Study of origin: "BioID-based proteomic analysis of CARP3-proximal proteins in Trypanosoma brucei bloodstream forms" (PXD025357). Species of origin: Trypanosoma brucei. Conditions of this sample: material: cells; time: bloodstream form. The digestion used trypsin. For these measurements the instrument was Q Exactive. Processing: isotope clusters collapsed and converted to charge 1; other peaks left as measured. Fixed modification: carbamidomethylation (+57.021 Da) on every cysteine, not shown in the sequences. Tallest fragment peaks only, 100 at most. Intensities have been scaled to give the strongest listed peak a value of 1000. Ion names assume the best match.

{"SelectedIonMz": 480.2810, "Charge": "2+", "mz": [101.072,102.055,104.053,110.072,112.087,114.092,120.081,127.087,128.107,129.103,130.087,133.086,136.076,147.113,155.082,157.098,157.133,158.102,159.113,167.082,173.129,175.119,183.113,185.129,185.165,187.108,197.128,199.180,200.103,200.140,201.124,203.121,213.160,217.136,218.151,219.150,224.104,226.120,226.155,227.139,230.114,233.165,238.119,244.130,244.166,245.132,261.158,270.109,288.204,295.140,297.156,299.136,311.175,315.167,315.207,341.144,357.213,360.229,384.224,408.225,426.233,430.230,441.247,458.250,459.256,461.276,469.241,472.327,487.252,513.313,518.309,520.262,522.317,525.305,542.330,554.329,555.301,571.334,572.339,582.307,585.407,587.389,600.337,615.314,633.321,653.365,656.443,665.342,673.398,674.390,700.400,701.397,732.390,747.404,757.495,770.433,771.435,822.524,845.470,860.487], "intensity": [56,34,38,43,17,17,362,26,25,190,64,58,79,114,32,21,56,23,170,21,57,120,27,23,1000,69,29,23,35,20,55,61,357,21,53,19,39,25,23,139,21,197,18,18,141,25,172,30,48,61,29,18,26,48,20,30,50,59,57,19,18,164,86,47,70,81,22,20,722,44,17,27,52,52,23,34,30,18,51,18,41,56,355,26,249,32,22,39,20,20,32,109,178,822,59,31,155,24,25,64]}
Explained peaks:
- y1, 147.11
- y2, 218.15
- y4, 430.23
- y5, 487.25
- y5 2+, 244.13
- y6, 600.34
- y7, 747.40
- y8, 860.49
- b2, 213.16
- b3, 360.23
- y1-H2O, 129.10
- y1-NH3, 130.09
- y2-H2O, 200.14
- y2-NH3, 201.12
- y3-H2O, 315.17
- y5-H2O, 469.24
- a2, 185.17
- GP-CO internal, 127.09
- GP internal, 155.08
- GPS[Formyl] internal, 270.11
- GPS[Formyl]A internal, 341.14
- immonium F, 120.08
Ranking:
#1 VIFLGPS[Formyl]AK | probable
Precursor error: -1.4 ppm; Matched intensity: 53%; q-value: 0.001; Protein: Acetyl-CoA carboxylase, putative (Tb08.10K10.720, Q57YR7); Protein positions: 141-149; Organism: Trypanosoma brucei; Neutral mass: 958.547 Da; Residues the ladder does not order: P6-S7